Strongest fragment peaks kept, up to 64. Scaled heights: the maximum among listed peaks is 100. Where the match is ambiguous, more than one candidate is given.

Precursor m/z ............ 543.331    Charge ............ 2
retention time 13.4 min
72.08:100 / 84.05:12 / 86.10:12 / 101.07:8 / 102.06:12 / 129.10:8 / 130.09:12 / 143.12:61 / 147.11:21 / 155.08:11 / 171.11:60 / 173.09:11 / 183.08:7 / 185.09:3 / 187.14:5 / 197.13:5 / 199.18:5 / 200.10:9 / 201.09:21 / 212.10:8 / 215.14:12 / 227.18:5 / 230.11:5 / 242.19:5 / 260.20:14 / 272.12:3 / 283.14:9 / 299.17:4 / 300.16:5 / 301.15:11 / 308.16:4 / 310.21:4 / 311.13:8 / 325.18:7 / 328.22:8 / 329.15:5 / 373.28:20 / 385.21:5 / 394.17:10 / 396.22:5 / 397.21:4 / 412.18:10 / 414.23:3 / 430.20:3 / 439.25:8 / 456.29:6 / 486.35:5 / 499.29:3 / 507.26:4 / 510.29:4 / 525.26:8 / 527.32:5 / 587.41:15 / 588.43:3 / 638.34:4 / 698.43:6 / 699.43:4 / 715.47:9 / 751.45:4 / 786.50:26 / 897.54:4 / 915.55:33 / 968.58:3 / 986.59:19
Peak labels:
y1 147.11
y2 260.20
y3 373.28
y5 587.41
y6 715.47
y7 786.50
y8 915.55
y9 986.59
b2 171.11
b3 300.16
y1-H2O 129.10
y1-NH3 130.09
y2-H2O 242.19
y6-NH3 698.43
y8-H2O 897.54
y9-H2O 968.58
a2 143.12
AE-CO internal 173.09
AE-H2O internal 183.08
TL-CO internal 187.14
TL-H2O internal 197.13
LL-CO internal 199.18
AQ internal 200.10
AE internal 201.09
QT-H2O internal 212.10
TL internal 215.14
LL internal 227.18
QT internal 230.11
AEA internal 272.12
AQT-H2O internal 283.14
AQT internal 301.15
TLL-H2O internal 310.21
TLL internal 328.22
AQTL internal 414.23
EAQT internal 430.20
V immonium 72.08
L/I immonium 86.10
Q immonium 101.07
E immonium 102.06
y6-NH3 M+1 699.43
Call: VAEAQTLLLK
Estimated confidence: 99%
Modifications: none | Intensity explained: 81% | Protein: Fructose-bisphosphate aldolase (LOC725455, A0A7M7MTN4) | Residues: 338-347

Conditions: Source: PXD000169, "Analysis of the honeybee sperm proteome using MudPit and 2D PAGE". The sample under study is from Apis mellifera. Experimental condition: material: sperm; time: adult male, 2-3 weeks after emergence; method: MudPIT, strong cation exchange then C18, Agilent QTOF. Digestion protease: trypsin.